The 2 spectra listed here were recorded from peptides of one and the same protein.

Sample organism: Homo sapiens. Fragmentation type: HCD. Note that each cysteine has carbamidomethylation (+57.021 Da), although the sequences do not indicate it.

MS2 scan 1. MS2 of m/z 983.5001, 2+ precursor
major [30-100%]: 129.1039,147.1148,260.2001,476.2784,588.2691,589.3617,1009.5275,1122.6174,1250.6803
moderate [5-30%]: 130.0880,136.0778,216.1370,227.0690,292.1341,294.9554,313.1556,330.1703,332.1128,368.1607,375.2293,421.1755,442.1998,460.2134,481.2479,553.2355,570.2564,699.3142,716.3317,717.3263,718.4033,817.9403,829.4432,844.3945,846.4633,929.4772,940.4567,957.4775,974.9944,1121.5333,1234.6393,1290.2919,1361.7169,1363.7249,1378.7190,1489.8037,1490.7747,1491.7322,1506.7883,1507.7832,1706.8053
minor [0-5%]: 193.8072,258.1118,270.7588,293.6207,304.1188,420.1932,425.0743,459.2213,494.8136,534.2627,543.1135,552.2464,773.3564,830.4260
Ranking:
- DQ(deam)SKQQQIYQELTDLK 98%
Matched peaks: 129.1039 y1-18, 260.2001 y2, 1009.5275 y8, 1122.6174 y9, 588.2691 b5, 476.2784 y4, 1250.6803 y10, 147.1148 y1, 589.3617 y5, 375.2293 y3, 1378.7190 y11, 570.2564 b5-18, 216.1370 internal SK, 957.4775 b8, 1706.8053 b14, 1507.7832 y12 isotope, 1506.7883 y12, 716.3317 b6, 718.4033 y6, 829.4432 y7-17, 332.1128 b3, 1361.7169 y11-17, 846.4633 y7, 460.2134 b4, 130.0880 y1-17, 136.0778 immonium Y, 442.1998 b4-18, 227.0690 b2-18, 817.9403 y13^2, 421.1755 internal YQE, 940.4567 b8-17, 844.3945 b7, 974.9944 p-17^2, 292.1341 internal YQ, 330.1703 internal LTD, 699.3142 b6-17, 929.4772 a8, 304.1188 a3, 534.2627 internal IYQE, 258.1118 internal QE

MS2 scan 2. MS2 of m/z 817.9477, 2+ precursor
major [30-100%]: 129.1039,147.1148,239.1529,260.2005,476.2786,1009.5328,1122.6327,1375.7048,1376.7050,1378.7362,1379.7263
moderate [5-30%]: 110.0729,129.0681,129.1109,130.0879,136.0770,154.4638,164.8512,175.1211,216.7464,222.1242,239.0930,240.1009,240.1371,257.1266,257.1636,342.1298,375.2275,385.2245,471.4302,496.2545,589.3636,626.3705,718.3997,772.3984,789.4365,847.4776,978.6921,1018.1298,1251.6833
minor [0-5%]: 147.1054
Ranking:
- KQQQIYQELTDLK 99%
Matched peaks: 129.1039 y1-18, 260.2005 y2, 147.1148 y1, 1009.5328 y8, 476.2786 y4, 239.1529 b2-18, 1376.7050 b11 isotope, 1375.7048 b11, 1378.7362 y11, 626.3705 b5, 240.1371 b2-17, 589.3636 y5, 789.4365 b6, 257.1636 b2, 136.0770 immonium Y, 257.1266 internal QQ, 385.2245 b3, 130.0879 y1-17, 496.2545 b4-17, 375.2275 y3

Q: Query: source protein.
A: C-type lectin domain family 4 member M (CLEC4M, Q9H2X3).

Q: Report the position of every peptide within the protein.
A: DQSKQQQIYQELTDLK (243-258), KQQQIYQELTDLK (246-258).

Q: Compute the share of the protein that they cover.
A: They cover 16 of 399 residues (4%).